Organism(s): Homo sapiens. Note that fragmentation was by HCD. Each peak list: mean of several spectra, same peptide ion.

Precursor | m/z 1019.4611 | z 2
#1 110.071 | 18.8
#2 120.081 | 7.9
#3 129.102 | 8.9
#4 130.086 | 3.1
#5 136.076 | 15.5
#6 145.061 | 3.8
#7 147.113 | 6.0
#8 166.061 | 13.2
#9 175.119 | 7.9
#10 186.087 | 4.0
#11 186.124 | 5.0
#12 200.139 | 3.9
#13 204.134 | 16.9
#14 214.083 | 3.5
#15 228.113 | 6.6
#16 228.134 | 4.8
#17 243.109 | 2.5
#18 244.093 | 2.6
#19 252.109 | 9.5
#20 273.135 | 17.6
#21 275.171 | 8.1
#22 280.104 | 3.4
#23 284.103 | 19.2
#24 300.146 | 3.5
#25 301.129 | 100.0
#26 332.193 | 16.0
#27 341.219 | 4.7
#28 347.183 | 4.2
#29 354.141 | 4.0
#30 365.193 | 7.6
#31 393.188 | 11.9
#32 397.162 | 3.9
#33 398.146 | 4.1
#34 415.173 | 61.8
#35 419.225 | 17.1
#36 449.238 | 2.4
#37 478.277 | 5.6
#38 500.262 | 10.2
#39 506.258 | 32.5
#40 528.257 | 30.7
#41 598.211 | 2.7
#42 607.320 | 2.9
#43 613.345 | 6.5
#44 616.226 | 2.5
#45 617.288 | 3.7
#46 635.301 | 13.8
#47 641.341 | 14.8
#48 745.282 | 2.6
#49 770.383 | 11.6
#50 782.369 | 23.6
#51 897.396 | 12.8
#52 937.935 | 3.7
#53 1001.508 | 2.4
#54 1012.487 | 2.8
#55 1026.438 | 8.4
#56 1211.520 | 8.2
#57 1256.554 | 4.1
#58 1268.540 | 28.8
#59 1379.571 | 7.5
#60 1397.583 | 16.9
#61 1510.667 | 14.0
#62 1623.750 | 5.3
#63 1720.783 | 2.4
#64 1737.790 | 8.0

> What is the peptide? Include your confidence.
  YHNLLEGGQEDFESSGAGK: firm

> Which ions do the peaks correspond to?
147.11: y1; 204.13: y2; 275.17: y3; 332.19: y4; 419.23: y5; 506.26: y6; 635.30: y7; 782.37: y8; 897.40: y9; 1026.44: y10; 1211.52: y12; 1268.54: y13; 1397.58: y14; 1510.67: y15; 1623.75: y16; 1737.79: y17; 937.94: y18 2+; 301.13: b2; 415.17: b3; 528.26: b4; 641.34: b5; 770.38: b6; 1012.49: b9; 1256.55: b11; 129.10: y1-H2O; 130.09: y1-NH3; 186.12: y2-H2O; 617.29: y7-H2O; 1379.57: y14-H2O; 397.16: b3-H2O; 398.15: b3-NH3; 273.14: a2; 500.26: a4; 613.35: a5; 145.06: SG internal; 186.09: GQ internal; 200.14: NL-CO internal; 228.13: NL internal; 243.11: GGQ internal; 244.09: EGG internal; 252.11: HN internal; 341.22: NLL internal; 365.19: HNL internal; 478.28: HNLL internal; 110.07: immonium H; 120.08: immonium F; 136.08: immonium Y